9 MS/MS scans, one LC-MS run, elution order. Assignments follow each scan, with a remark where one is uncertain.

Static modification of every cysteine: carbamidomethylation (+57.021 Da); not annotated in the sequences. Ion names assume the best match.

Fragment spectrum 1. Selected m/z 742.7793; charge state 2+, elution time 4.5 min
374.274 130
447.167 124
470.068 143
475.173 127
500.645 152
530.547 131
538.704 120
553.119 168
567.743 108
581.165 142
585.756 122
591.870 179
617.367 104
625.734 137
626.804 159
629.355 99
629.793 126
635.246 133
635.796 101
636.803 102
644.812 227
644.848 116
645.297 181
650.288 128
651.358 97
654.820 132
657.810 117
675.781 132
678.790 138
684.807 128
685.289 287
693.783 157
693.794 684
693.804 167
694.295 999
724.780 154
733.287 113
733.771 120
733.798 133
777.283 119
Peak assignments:
ion	m/z
p-H3PO4^2+ M+1	694.295
p-H3PO4^2+	693.794
y10-H2O^2+	625.734
y3	374.274
y11-H3PO4^2+	650.288
b4	475.173
y10-H3PO4^2+	585.756
p-H2O^2+	733.771
y6-H3PO4	617.367
Top candidate: SEEEQS[+79.9663]SSS[+79.9663]VKK
Posterior probability: 30%
Also possible: SEEEQS[+79.9663]S[+79.9663]SSVKK (25%); SEEEQS[+79.9663]SS[+79.9663]SVKK (15%)
Observed mass: 1483.544 Da

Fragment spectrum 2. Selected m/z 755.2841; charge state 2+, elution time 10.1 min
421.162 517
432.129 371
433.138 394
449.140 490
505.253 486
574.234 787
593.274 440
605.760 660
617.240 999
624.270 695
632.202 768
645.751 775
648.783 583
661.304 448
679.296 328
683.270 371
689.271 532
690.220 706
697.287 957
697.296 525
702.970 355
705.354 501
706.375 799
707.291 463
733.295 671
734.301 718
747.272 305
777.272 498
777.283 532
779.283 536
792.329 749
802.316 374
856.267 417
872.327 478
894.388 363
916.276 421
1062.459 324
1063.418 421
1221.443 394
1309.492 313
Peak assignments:
ion	m/z
y13-H2O^2+	645.751
b8	733.295
y13-H3PO4^2+	605.760
y14-H2O^2+	689.271
y7	777.283
b4	449.140
b12-H3PO4	1063.418
y12	1221.443
b9-H2O	802.316
y7-H3PO4	679.296
Top candidate: NSSCGGGISSS[+79.9663]SSSR
Posterior probability: 25%
Also possible: NSSCGGGISS[+79.9663]SSSSR (20%); NSSCGGGISSSS[+79.9663]SSR (15%); NSSCGGGISSSSSS[+79.9663]R (15%)
Observed mass: 1508.554 Da

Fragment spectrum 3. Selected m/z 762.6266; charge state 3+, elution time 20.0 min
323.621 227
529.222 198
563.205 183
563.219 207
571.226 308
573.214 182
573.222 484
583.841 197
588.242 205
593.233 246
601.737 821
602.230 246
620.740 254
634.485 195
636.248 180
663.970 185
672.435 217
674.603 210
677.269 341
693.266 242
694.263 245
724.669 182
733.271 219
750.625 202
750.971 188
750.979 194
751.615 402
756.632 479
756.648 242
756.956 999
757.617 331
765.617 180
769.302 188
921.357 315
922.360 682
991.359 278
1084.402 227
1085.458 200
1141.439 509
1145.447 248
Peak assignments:
ion	m/z
p-NH3^3+	756.956
y14^2+	601.737
b12	1141.439
y13^2+	573.222
p-H2O^3+	756.632
b10	921.357
y11	991.359
y13	1145.447
b7	693.266
b11	1084.402
y7	733.271
b6	636.248
Top candidate: NM[+15.9949]GGPYGGGNYGPGGSGGS[+79.9663]GGYGGR
Posterior probability: 45%
Also possible: NM[+15.9949]GGPYGGGNYGPGGSGGSGGY[+79.9663]GGR (40%)
From protein: Heterogeneous nuclear ribonucleoproteins A2/B1 (HNRNPA2B1, P22626)
Observed mass: 2284.858 Da

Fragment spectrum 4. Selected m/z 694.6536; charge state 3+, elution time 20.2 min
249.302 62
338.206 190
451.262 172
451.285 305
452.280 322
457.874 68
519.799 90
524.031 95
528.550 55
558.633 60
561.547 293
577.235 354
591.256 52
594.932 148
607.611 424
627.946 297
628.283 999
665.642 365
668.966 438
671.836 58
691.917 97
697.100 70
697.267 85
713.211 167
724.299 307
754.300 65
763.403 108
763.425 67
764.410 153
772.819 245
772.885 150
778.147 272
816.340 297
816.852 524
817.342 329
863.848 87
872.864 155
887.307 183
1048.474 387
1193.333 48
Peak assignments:
ion	m/z
y5	817.342
y11^2+	724.299
y15^3+	627.946
y13^2+	816.340
y12^2+	772.819
b4	451.262
y14^2+	872.864
b7	763.403
Top candidate: SLHLSPQEQSASY[+79.9663]QDRR
Posterior probability: 85%
Elemental formula: C83H133N28O33P
Explained intensity: 22%
From protein: Kinetochore-associated protein DSN1 homolog (DSN1, Q9H410)
Observed mass: 2080.939 Da

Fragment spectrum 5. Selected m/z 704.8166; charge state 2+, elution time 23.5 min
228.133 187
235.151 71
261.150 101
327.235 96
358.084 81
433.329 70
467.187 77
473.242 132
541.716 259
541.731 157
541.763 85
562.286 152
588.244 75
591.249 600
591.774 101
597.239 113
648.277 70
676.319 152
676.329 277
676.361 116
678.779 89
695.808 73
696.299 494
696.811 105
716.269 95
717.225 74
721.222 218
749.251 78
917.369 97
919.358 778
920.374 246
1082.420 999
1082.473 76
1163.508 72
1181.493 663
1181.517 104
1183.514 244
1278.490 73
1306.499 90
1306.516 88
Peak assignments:
ion	m/z
y9	1082.420
y8	919.358
y10	1181.493
y10^2+	591.249
p-NH3^2+	696.299
y7	676.329
y9^2+	541.716
b2	228.133
y6	562.286
b4-NH3	473.242
b5-NH3	716.269
Y[+79.9663]N internal	358.084
p-H2O^2+	695.808
y11^2+	648.277
Top candidate: INVYY[+79.9663]NEATGGK
Posterior probability: 99%
Elemental formula: C59H90N15O23P
Explained intensity: 63%
From protein: Tubulin beta-4B chain (TUBB4B, P68371)
Observed mass: 1407.619 Da

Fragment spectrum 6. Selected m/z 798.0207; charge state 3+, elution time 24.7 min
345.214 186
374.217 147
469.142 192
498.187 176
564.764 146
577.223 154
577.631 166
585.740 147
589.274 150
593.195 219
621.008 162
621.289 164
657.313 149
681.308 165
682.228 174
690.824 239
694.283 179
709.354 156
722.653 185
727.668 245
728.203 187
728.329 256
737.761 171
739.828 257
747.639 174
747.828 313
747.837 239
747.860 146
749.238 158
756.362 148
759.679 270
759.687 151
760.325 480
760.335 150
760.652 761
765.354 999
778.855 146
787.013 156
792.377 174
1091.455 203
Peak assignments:
ion	m/z
p-H3PO4^3+	765.354
y19^3+	760.325
y18^2+	1091.455
y3	345.214
y13^2+	792.377
Top candidate: IPS[+79.9663]TENSSQEISVEERT[+79.9663]PTK
Posterior probability: 15%
Also possible: IPSTENS[+79.9663]SQEISVEERT[+79.9663]PTK (10%); IPST[+79.9663]ENSSQEISVEERT[+79.9663]PTK (5%); IPSTENSSQEIS[+79.9663]VEERT[+79.9663]PTK (5%)
Observed mass: 2391.040 Da

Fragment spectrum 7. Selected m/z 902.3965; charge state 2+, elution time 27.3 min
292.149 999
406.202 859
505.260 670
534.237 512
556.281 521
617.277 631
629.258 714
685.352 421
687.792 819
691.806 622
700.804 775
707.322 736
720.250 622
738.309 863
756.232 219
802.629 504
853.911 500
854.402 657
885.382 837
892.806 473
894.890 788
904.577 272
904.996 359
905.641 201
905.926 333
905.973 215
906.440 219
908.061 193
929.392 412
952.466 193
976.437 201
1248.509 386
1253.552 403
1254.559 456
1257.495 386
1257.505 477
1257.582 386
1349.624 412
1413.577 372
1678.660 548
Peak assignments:
ion	m/z
y9^2+	629.258
y5-H2O	617.277
y4	534.237
y9	1257.505
y11	1413.577
Top candidate: YQVGVHY[+79.9663]ELTEEEK
Posterior probability: 55%
Observed mass: 1802.778 Da

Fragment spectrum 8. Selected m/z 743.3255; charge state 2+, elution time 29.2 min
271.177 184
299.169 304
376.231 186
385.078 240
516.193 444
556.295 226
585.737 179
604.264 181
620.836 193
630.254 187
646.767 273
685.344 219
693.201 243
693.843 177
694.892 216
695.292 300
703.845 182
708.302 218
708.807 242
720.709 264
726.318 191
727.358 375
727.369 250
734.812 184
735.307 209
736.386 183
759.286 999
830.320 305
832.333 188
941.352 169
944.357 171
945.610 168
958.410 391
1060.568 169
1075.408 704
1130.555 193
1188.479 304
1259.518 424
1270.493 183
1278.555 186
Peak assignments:
ion	m/z
y6	759.286
b7	727.358
y7	830.320
b3	299.169
p-NH3^2+ M+1	735.307
a3	271.177
p-NH3^2+	734.812
y10-NH3^2+	585.737
y8-H2O	941.352
Top candidate: NLALDEAGQRS[+79.9663]TM
Posterior probability: 65%
Also possible: NLALDEAGQRST[+79.9663]M (25%)
From protein: Plasma membrane ascorbate-dependent reductase CYBRD1 (CYBRD1, Q53TN4)
Observed mass: 1484.636 Da

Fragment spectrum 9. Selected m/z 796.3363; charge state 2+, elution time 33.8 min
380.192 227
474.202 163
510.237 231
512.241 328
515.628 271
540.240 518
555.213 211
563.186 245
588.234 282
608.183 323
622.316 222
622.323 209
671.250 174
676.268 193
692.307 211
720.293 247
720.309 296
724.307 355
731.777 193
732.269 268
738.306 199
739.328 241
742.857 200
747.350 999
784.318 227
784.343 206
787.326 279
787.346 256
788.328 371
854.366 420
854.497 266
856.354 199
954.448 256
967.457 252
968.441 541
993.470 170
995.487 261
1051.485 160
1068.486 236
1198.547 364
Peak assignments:
ion	m/z
p-H3PO4^2+	747.350
y4	540.240
y7	854.366
p-H2O^2+	787.326
b10-H3PO4	954.448
y8	967.457
b7-H2O	720.293
y9	1068.486
b7	738.306
y9-NH3	1051.485
Top candidate: S[+79.9663]GGIETIANEYSDR
Posterior probability: 85%
Also possible: SGGIET[+79.9663]IANEYSDR (5%)
Elemental formula: C62H99N18O29P
Explained intensity: 32%
From protein: Heat shock 70 kDa protein 4L (HSPA4L, O95757)
Observed mass: 1590.658 Da

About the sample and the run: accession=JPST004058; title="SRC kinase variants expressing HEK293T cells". Material from Homo sapiens was analysed. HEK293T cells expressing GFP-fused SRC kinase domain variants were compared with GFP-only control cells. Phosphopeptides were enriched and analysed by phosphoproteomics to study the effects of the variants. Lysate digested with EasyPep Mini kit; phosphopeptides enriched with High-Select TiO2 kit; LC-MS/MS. Sample details: strain: HEK293T; material: cell lysate; extract: TiO2 phosphopeptide enrichment. The protease here was trypsin.